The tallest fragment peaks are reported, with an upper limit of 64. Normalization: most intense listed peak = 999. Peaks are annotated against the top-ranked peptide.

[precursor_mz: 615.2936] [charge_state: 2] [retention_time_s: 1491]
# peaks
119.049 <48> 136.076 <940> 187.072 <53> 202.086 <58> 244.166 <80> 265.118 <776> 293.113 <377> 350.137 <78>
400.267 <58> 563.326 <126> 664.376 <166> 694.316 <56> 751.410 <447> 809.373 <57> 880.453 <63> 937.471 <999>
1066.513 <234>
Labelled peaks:
244.166 y2
400.267 y3
563.326 y4
664.376 y5
751.410 y6
880.453 y7
937.471 y8
1066.513 y9
293.113 b2
350.137 b3
265.118 a2
187.072 int. EG
136.076 Y immonium
Top candidate: YEGESTYRPK 99%
Calculated monoisotopic mass: 1228.5724 Da; Error: +0.2 ppm; Cleavages seen: 8 of 9; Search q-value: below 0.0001; Protein's organism: Solanum lycopersicum; Measured neutral mass: 1228.573 Da; Order not fixed by the main ion series: P9-K10

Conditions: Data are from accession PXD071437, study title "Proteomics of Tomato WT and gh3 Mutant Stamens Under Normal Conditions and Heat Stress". Source organism: Solanum lycopersicum. Conditions of this sample: strain: Micro-Tom; material: stamens from 10 mm floral buds. Proteins were proteolysed with trypsin. Acquired on Q Exactive.